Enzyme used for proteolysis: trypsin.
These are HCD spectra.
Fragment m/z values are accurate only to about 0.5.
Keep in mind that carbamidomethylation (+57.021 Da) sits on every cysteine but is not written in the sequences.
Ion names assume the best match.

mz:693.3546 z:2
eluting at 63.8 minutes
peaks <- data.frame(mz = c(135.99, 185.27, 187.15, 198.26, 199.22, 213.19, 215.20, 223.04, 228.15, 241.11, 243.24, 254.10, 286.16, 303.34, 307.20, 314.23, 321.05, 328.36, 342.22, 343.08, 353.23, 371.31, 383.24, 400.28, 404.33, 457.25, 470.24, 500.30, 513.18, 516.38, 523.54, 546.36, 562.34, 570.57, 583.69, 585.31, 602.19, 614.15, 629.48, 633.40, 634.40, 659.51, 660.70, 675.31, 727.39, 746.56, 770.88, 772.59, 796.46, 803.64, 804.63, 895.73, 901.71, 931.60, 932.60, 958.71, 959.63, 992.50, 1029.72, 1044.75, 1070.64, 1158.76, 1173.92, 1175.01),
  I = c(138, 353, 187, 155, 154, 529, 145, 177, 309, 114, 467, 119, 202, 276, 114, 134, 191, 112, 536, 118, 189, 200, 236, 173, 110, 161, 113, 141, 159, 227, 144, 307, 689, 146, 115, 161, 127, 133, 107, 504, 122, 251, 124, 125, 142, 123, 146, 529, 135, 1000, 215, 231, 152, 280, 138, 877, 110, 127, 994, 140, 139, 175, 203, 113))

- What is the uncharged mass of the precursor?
  1384.695 Da, where the mass equals 2 times (m/z − 1.00728).

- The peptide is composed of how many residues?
  It has 14 residues.

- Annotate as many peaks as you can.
  303.34 is y3 | 546.36 is y5 | 659.51 is y6 | 772.59 is y7 | 901.71 is y8 | 958.71 is y9 | 1029.72 is y10 | 1158.76 is y11 | 228.15 is b3 | 727.39 is b8 | 400.28 is a5 or y4-18 | 660.70 is y6 M+1 | 959.63 is y9 M+1

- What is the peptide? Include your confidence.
  1) GGLEAGELIQDGAR	almost certain, 99%

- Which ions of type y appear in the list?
  y3, y5, y6, y7, y8, y9, y10 and y11.

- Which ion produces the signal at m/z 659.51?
  m/z 659.51 is y6: the last 6 residues (IQDGAR), charge 1+.

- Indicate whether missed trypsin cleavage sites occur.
  Missed sites: 0.

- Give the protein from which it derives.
  MutT/nudix family protein (DR_0550, Q9RWW5), residues 110 to 123.